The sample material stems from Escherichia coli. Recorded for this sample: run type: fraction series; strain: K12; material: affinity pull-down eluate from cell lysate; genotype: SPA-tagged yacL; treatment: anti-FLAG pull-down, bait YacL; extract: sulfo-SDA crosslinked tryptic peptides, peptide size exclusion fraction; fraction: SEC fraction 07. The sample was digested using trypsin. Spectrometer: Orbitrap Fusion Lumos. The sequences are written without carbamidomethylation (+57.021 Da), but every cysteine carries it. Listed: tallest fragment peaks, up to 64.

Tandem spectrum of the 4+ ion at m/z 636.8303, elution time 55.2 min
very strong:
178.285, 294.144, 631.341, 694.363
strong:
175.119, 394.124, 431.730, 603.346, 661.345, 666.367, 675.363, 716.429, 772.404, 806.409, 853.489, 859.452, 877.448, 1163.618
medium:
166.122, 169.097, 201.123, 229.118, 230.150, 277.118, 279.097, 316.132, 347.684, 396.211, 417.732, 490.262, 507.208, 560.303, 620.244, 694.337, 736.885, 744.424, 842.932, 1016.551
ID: THREGLPAADFSVFYHLISIDR (confidence 0.99)
Chemical formula: C116H174N32O33 | Monoisotopic mass: 2543.2921 Da | Precursor error: -0.0 ppm | Intensity explained: 45% | Cleavages seen: 12 of 21 | Measured neutral mass: 2543.292 Da
Annotated peaks:
  169.097 int PA
  175.119 y1
  201.123 int IS
  229.118 int ID
  347.684 b6²⁺
  396.211 b7²⁺
  431.730 b8²⁺
  490.262 y4
  603.346 y5
  666.367 a6
  675.363 y11²⁺
  694.363 b6
  716.429 y6
  806.409 y13²⁺
  853.489 y7
  877.448 y15²⁺
  1016.551 y8
  1163.618 y9